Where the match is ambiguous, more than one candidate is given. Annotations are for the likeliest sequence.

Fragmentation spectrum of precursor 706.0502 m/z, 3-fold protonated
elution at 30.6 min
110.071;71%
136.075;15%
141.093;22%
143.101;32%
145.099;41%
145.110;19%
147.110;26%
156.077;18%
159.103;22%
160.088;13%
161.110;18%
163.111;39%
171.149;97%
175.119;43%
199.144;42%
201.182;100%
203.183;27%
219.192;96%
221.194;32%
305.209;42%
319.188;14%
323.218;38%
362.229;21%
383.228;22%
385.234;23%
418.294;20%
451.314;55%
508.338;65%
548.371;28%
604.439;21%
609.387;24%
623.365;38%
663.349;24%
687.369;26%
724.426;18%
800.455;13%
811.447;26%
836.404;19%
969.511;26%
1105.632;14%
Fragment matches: y1 +K[iTRAQ8plex] (451.31) | y2 +G (508.34) | y3 +D (623.37) | y5 +ST (811.45) | y7 +SA (969.51) | b2 +VV (199.14) | a2 (171.15) | H immonium (110.07)
Candidates, best first: {"VVGTQNAHNLISASTDGK[iTRAQ8plex]": 0.90}
Modified residues: an iTRAQ 8-plex tag on K18 | Explained intensity: 31% | Bonds covered: 6 of 17 | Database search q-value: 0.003 | Residues whose order the peaks leave open: G3-I11, S12-A13, S14-T15

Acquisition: Sample source (organism): Penaeus vannamei. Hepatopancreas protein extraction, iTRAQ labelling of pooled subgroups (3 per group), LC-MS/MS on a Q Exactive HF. The digest was prepared with trypsin. Note that the instrument was Q Exactive HF.